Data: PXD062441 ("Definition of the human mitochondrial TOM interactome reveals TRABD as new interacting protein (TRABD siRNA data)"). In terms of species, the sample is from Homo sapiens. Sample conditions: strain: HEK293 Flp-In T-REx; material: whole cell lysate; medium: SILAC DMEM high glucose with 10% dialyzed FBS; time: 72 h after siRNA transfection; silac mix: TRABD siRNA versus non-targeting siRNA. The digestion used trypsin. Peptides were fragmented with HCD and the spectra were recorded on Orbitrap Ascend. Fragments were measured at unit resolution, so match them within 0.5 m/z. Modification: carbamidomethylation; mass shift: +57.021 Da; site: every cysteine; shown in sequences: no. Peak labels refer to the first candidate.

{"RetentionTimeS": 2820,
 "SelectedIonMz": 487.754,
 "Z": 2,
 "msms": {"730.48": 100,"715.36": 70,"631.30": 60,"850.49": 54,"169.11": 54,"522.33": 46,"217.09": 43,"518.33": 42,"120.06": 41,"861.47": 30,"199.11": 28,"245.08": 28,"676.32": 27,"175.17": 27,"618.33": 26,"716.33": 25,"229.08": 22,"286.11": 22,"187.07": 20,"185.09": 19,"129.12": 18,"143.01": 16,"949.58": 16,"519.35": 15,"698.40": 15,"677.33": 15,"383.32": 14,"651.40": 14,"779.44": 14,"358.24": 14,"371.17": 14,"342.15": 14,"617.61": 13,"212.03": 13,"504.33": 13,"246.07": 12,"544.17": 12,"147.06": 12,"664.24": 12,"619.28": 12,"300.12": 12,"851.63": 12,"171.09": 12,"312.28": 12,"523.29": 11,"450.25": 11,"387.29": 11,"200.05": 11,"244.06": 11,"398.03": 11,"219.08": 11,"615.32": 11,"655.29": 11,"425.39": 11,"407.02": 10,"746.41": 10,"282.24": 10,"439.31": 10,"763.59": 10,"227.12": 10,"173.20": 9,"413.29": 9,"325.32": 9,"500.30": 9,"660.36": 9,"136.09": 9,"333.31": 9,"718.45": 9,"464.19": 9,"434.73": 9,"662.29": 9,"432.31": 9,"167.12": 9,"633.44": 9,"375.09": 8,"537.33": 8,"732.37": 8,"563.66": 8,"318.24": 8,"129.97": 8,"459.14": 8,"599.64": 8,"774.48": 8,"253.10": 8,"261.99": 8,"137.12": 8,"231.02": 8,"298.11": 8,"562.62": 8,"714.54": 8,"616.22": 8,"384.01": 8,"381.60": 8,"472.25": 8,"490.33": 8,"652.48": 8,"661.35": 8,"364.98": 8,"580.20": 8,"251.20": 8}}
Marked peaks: y6 at 730.48; y5 at 631.30; a2 at 217.09; y7 at 861.47; b2 at 245.08; y1 at 185.09; y4 or b5-H2O at 544.17; y2 at 300.12; b2-H2O at 227.12; y3 or b4-H2O at 413.29; y1-H2O at 167.12
Candidates, best first:
1. LMVSMLDR[+10.0083]	99%
Mods: a heavy SILAC label on R8; Monoisotopic mass: 973.4964 Da; Share of listed intensity explained: 21%; Backbone bonds with an ion: 5 of 7; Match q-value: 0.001; Source protein: Sorcin (SRI, P30626); Residues: 77-84; Protein's organism: Homo sapiens; Neutral mass: 973.493 Da; Order not fixed by the main ion series: S4-L6